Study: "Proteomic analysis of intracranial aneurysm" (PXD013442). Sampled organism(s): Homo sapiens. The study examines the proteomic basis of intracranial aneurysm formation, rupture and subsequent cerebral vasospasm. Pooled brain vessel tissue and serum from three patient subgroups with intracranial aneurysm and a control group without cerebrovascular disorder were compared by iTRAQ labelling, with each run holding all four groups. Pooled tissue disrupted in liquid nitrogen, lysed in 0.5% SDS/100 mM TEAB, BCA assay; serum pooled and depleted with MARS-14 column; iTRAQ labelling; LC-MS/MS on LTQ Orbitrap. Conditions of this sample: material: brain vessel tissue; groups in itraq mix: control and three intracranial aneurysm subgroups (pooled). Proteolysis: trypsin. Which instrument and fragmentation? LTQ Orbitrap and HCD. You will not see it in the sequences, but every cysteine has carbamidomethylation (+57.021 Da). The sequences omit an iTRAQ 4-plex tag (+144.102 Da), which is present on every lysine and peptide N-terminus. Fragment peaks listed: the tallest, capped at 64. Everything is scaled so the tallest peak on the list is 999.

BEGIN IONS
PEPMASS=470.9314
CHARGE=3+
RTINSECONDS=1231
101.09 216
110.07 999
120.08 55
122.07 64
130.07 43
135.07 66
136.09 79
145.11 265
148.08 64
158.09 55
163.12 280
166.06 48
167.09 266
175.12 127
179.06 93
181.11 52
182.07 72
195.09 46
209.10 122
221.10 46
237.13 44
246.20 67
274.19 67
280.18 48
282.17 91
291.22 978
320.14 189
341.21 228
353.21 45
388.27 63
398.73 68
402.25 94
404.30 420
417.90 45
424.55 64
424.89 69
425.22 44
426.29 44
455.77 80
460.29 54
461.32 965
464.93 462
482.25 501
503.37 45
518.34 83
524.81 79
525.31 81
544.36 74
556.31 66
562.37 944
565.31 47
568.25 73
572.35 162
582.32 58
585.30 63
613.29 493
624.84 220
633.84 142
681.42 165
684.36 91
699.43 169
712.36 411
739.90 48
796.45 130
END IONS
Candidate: HAEMVHTGLK
Estimated confidence: 0.99
Explained intensity: 66% | Protein match: Adenylyl cyclase-associated protein 1 (CAP1, Q01518) | Residues: 72-81
Peak identities: y1 (291.22) | y2 (404.30) | y3 (461.32) | y4 (562.37) | y5 (699.43) | y9++ (565.31) | b1 (282.17) | b2 (353.21) | b3 (482.25) | b4 (613.29) | b5 (712.36) | y1-NH3 (274.19) | y4-H2O (544.36) | y5-H2O (681.42) | y5-H2O++ (341.21) | y9-H2O++ (556.31) | a4 (585.30) | a5 (684.36) | precursor-H2O+++ (464.93) | internal VH (237.13) | immonium H (110.07) | whole tag (145.11)